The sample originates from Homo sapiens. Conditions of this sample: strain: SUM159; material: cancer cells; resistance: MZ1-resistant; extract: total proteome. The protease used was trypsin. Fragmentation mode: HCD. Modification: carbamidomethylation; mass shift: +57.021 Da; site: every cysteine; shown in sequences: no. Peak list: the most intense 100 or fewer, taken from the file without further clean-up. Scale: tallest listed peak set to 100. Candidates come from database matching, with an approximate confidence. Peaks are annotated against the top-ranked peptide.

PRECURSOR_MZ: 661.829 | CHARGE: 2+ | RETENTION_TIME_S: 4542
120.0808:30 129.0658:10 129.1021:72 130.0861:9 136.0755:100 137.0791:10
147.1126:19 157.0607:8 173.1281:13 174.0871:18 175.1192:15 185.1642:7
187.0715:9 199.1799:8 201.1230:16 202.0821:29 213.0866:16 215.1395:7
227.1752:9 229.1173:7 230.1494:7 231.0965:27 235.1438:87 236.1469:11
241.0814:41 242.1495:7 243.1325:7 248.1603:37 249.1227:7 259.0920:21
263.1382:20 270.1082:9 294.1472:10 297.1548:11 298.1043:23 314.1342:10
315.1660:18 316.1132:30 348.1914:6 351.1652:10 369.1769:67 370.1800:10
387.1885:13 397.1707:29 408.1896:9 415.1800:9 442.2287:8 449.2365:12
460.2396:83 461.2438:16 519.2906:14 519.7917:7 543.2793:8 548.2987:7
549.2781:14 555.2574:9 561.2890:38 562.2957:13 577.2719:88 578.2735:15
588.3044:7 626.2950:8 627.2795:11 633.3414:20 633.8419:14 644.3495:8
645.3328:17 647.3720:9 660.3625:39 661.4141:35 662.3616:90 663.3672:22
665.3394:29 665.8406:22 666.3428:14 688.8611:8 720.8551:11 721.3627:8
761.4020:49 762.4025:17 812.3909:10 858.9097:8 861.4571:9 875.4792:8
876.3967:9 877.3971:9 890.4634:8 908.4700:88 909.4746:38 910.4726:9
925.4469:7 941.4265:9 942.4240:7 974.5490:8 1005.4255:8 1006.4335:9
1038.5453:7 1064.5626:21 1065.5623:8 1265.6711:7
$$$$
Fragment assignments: 147.1126 [y_1+]; 248.1603 [y_2+]; 460.2396 [y_4+]; 561.2890 [y_5+]; 761.4020 [y_7+]; 908.4700 [y_8+]; 1064.5626 [y_10+]; 259.0920 [b_2+]; 316.1132 [b_3+]; 415.1800 [b_4+]; 129.1021 [y_1-H2O+]; 130.0861 [y_1-NH3+]; 230.1494 [y_2-H2O+]; 442.2287 [y_4-H2O+]; 543.2793 [y_5-H2O+]; 890.4634 [y_8-H2O+]; 588.3044 [y_11-H2O++]; 241.0814 [b_2-H2O+]; 298.1043 [b_3-H2O+]; 397.1707 [b_4-H2O+]; 231.0965 [a_2+]; 387.1885 [a_4+]; 314.1342 [internal TPD]; 348.1914 [internal VFT]; 449.2365 [internal FTVT]; 120.0808 [imm F]; 461.2438 [y_4+ 13C]; 562.2957 [y_5+ 13C]; 762.4025 [y_7+ 13C]; 909.4746 [y_8+ 13C]; 910.4726 [y_8+ 13C2]; 1065.5623 [y_10+ 13C]
Likeliest peptide: EEGVFTVTPDTK 0.99
Modifications: none | Elemental formula: C58H91N13O22 | Monoisotopic mass: 1321.6402 Da | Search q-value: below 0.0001 | Taxon: Homo sapiens | Residues whose order the peaks leave open: T6-V7, P9-D10